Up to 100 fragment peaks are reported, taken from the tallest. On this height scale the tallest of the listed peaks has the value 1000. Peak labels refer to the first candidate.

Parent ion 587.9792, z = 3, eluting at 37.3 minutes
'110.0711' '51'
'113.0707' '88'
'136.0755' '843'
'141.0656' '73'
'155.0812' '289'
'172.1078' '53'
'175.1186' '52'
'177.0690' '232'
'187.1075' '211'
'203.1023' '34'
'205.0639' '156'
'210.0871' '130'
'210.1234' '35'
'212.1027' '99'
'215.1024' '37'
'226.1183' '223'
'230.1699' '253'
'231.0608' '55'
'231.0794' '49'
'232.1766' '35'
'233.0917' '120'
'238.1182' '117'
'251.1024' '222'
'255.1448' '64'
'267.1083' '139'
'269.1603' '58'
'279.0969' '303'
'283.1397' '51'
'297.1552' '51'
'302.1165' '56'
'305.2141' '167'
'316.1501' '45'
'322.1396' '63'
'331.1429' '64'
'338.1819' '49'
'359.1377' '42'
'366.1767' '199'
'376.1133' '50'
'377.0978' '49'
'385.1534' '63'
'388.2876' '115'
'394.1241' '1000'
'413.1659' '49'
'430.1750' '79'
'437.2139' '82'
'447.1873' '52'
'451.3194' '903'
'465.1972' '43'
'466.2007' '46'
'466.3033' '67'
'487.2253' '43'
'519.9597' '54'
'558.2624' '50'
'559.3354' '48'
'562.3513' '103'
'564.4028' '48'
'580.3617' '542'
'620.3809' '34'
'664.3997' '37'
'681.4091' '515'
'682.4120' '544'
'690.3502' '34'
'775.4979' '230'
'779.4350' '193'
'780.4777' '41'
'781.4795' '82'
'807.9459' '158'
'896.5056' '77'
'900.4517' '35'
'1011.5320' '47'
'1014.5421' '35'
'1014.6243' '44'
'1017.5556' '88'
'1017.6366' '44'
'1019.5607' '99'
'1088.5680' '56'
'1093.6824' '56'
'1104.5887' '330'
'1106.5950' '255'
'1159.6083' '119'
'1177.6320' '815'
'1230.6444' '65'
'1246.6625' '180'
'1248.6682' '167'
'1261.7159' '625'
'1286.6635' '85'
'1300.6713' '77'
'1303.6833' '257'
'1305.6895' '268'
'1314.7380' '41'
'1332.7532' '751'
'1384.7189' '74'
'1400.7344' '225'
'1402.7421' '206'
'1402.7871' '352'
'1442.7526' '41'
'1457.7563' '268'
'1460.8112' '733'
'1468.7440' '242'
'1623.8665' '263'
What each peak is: y1 at 451.3194 | y2 at 564.4028 | y4 at 775.4979 | y5^2 at 466.3033 | y7^2 at 559.3354 | y9 at 1261.7159 | y10 at 1332.7532 | y12 at 1460.8112 | y13^2 at 779.4350 | y13^3 at 519.9597 | y14^2 at 807.9459 | b2 at 205.0639 | b3 at 302.1165 | b4 at 359.1377 | b5 at 430.1750 | y10-H2O at 1314.7380 | b2-CH4SO at 141.0656 | b3-CH4SO at 238.1182 | b5-CH4SO at 366.1767 | b6-CH4SO at 437.2139 | a2 at 177.0690 | a4 at 331.1429 | int GPG at 212.1027 | int PGA at 226.1183 | int GPGA at 283.1397 | int PGAA at 297.1552 | cleaved tag at 305.2141
Call: M(ox)GPGAASGGERPNLK(tmtpro) - confident, 99%
Modifications: oxidation on M1 and a TMTpro tag on K15
Precursor mass error: -0.4 ppm
Matched intensity: 32%
Bond coverage: 11 of 14
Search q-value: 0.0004
From protein: Ras-related protein Rab-1B (Rab1b, Q9D1G1)
Position in protein: 173-187
Taxon: Mus musculus
Order not shown by the fragments: S7-G8, G9-E10, P12-N13

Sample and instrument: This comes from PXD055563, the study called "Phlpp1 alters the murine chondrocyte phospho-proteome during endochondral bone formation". The sample analysed here came from Mus musculus. Recorded for this sample: material: chondrocytes; extract: total protein (unenriched); fraction: 05. The digestion used trypsin. Measured on Orbitrap Fusion Lumos.